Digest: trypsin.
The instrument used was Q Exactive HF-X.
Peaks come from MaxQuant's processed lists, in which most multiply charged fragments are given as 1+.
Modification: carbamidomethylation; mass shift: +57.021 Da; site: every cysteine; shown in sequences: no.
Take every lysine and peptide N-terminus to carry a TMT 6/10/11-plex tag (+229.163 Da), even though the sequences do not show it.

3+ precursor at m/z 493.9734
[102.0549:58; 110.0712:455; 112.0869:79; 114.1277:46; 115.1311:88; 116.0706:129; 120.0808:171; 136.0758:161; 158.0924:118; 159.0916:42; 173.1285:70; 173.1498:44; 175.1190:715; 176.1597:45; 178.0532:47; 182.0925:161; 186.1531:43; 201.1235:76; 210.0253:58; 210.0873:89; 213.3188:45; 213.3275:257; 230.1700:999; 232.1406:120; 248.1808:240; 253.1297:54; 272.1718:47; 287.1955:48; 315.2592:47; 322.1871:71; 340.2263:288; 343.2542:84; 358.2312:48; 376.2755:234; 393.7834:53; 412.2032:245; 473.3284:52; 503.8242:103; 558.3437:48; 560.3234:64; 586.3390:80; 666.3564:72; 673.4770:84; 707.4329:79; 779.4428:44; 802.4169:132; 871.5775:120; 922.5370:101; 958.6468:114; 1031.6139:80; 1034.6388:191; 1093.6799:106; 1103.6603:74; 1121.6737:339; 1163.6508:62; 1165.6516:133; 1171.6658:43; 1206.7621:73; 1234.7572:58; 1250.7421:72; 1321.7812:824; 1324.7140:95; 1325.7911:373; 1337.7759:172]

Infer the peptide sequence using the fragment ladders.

At charge 3+, a precursor m/z of 493.9734 gives a neutral mass of 1478.898 Da.

y ions, from the C-terminus, starting at water plus a proton (19.018):
y1 175.1190: +156.1012 = R
y(n) 666.3564: +491.2374 = a gap of unknown composition
y(n) 779.4428: +113.0864 = L/I
Going from the last y ion to the whole peptide (MH+): 700.46 = a mass that would fit K(+229.16) + N, after taking off the terminal +229.16

b ladder from the N-terminus, baseline proton = 1.007:
b(n) 871.5775: +870.5702 = a gap of unknown composition
b(n) 1034.6388: +163.0613 = Y
b(n) 1121.6737: +87.0349 = S
b(n) 1234.7572: +113.0835 = L/I
Step from the last b ion to MH+ less water: 227.14 = a mass that would fit A + R, or L/I + N, or Q + V

b 871.5775 plus y 666.3564 differs from the neutral mass plus two protons by 57.02 = G
b 1234.7572 plus y 175.1190 differs from the neutral mass plus two protons by 71.04 = A

Partial sequence: [700.46 Da]LGYSLAR. Leu and Ile weigh the same, so both are written L.

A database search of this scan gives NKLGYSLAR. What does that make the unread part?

(tmt)-NK(tmt) weighs 700.464, for the gap of 700.46.
Whole peptide: calculated 1478.897 Da, measured 1478.898.

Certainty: confident
Fragment assignments: 112.0869 -> R-17 immonium; 136.0758 -> Y immonium; 158.0924 -> y1-17; 175.1190 -> y1; 230.1700 -> tag ion; 666.3564 -> y6; 673.4770 -> a2; 779.4428 -> y7; 871.5775 -> b4; 1034.6388 -> b5; 1093.6799 -> a6; 1103.6603 -> b6-18; 1121.6737 -> b6; 1206.7621 -> a7; 1234.7572 -> b7